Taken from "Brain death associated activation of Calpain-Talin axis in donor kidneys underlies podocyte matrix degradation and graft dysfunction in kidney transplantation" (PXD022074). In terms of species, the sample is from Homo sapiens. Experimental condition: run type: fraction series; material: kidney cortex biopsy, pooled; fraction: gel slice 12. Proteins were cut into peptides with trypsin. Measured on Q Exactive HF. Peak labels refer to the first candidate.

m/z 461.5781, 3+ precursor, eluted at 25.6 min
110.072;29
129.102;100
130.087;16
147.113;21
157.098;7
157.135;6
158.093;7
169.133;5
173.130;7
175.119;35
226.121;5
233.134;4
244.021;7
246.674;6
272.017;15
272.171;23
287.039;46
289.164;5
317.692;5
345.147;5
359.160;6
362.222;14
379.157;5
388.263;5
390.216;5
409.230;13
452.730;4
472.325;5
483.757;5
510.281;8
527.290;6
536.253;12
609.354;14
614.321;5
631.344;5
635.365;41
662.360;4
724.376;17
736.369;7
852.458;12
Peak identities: y1 = 175.119, y2 = 272.171, y3 = 409.230, y4 = 510.281, y5 = 609.354, y6 = 724.376, y7 = 852.458, y8^2 = 483.757, b2 = 157.098, y1-NH3 = 158.093, a2 = 129.102, immonium H = 110.072
Interpretation: GVM[+15.9949]INKDVTHPR, 0.99
Calculated monoisotopic mass: 1381.7136 Da | Intensity explained: 49% | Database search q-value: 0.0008 | Residues the ladder does not order: G1-V2, M3-I4